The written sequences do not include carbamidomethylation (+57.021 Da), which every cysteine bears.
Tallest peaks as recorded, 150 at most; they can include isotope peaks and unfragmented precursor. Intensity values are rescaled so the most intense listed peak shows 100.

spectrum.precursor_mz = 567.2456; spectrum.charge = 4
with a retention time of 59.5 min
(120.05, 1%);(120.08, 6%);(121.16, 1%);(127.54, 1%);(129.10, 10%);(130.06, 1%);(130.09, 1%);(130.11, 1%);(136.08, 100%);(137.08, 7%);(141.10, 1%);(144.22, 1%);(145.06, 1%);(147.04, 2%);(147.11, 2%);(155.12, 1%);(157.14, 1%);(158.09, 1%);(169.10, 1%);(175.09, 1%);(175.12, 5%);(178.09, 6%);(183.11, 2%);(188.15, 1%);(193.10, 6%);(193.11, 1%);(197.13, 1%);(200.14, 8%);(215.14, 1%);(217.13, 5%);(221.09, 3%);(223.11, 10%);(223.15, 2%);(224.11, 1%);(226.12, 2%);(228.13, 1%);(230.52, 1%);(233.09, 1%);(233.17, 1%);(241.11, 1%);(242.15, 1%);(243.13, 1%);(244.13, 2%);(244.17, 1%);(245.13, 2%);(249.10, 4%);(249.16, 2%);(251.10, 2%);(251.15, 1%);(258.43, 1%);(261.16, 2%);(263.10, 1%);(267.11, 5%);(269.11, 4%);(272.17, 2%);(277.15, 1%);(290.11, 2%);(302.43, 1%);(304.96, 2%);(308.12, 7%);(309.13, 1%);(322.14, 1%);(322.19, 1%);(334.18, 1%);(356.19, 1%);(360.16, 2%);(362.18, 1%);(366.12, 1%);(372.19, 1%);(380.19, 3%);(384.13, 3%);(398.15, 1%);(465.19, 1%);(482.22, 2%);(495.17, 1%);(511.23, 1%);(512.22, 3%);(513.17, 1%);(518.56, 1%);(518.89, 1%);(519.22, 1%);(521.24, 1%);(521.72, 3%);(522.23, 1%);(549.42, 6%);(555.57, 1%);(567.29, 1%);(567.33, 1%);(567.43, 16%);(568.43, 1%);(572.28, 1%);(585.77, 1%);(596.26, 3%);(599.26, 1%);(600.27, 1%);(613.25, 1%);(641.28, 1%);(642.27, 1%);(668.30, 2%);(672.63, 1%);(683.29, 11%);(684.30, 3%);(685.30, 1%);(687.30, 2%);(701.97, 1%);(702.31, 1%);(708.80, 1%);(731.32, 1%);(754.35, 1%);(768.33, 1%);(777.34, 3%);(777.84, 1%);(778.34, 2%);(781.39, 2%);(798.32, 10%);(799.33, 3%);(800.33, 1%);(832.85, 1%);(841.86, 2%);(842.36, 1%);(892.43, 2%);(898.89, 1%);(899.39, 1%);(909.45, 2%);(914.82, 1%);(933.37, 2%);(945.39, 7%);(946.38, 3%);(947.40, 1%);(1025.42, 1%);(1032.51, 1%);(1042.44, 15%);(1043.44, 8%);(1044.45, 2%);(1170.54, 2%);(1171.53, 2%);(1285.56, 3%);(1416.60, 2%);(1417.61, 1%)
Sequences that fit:
#1 YSGYLEHMDKPFDSNCFR - 0.99
Modified residues: only the fixed ones; Molecular formula: C100H140N26O31S2; Calculated mass: 2264.9619 Da; Error: -3.8 ppm; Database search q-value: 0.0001; Precursor neutral mass: 2264.953 Da; Order not shown by the fragments: Y1-S2
Annotation:
m/z 175.12: y1
m/z 322.19: y2
m/z 482.22: y3
m/z 596.26: y4
m/z 683.29: y5
m/z 798.32: y6
m/z 945.39: y7
m/z 1042.44: y8
m/z 521.72: y8++
m/z 1170.54: y9
m/z 585.77: y9++
m/z 1285.56: y10
m/z 1416.60: y11
m/z 708.80: y11++
m/z 777.34: y12++
m/z 518.56: y12+++
m/z 841.86: y13++
m/z 599.26: y14+++
m/z 672.63: y16+++
m/z 251.10: b2
m/z 308.12: b3
m/z 158.09: y1-NH3
m/z 465.19: y3-NH3
m/z 768.33: y12-H2O++
m/z 832.85: y13-H2O++
m/z 233.09: b2-H2O
m/z 290.11: b3-H2O
m/z 223.11: a2
m/z 145.06: internal SG
m/z 193.10: internal GY-CO
m/z 215.14: internal LE-CO
m/z 217.13: internal PF-CO
m/z 221.09: internal GY
m/z 241.11: internal HM-CO
m/z 243.13: internal LE
m/z 244.13: internal DK
m/z 245.13: internal PF
m/z 249.10: internal EH-H2O
m/z 249.16: internal YL-CO
m/z 263.10: internal FD
m/z 267.11: internal EH
m/z 269.11: internal HM
m/z 277.15: internal YL
m/z 334.18: internal GYL
m/z 360.16: internal PFD
m/z 380.19: internal LEH
m/z 384.13: internal HMD
m/z 398.15: internal EHM
m/z 512.22: internal HMDK
m/z 513.17: internal EHMD
m/z 120.08: Imm-F
m/z 136.08: Imm-Y
m/z 137.08: Imm-Y isotope
m/z 309.13: b3 isotope
m/z 518.89: y12+++ isotope
m/z 519.22: y12+++ 2nd isotope
m/z 522.23: y8++ isotope
m/z 684.30: y5 isotope
m/z 685.30: y5 2nd isotope
m/z 777.84: y12++ isotope
m/z 799.33: y6 isotope
m/z 800.33: y6 2nd isotope
m/z 842.36: y13++ isotope
m/z 1043.44: y8 isotope
m/z 1044.45: y8 2nd isotope
m/z 1171.53: y9 isotope
m/z 1417.61: y11 isotope

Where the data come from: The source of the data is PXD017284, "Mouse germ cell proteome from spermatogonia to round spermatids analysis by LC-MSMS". The sample was taken from Mus musculus. The sample: material: male germ cells; fraction: fraction 3. The digesting enzyme was trypsin. These are HCD spectra acquired on Q Exactive HF.